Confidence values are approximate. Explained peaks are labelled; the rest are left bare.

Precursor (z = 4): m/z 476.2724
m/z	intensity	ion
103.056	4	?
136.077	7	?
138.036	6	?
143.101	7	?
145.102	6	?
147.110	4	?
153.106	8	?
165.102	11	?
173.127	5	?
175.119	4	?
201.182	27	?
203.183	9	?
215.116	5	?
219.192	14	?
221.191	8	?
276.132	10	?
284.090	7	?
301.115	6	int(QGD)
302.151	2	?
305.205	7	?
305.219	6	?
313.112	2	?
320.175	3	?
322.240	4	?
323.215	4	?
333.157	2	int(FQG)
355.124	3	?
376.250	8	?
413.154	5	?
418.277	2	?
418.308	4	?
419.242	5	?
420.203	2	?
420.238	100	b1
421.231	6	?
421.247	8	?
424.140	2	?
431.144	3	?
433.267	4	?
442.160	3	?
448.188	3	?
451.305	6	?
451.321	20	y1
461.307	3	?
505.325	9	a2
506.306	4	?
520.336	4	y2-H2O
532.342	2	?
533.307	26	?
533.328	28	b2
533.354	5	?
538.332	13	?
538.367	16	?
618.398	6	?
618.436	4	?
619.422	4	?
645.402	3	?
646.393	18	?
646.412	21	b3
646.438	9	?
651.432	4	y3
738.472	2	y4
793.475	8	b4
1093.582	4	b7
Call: [+304.2054]-DLIFQGDASISK[+304.2054]
Confidence in the match: high
PTMs: an iTRAQ 8-plex tag on the N-terminus and an iTRAQ 8-plex tag on K12
Formula: C71[13C]14H140N20[15N]2O26
Monoisotopic mass: 1901.0720 Da
Precursor error: -6.0 ppm
Intensity explained: 37%
Cleavages seen: 8 of 11
Neutral mass: 1901.060 Da

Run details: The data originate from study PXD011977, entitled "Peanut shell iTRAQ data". The origin of the sample is Arachis hypogaea. iTRAQ-labelled peptides pooled, fractionated by high-pH (pH 9.8) reversed-phase HPLC on a Prominence system, fractions analysed on a TripleTOF 5600. Sample conditions: run type: fraction series; material: shell; extract: high-pH reversed-phase peptide fraction; itraq channels: mixed treatment conditions. The peptides result from digestion with trypsin. Spectrometer: TripleTOF 5600.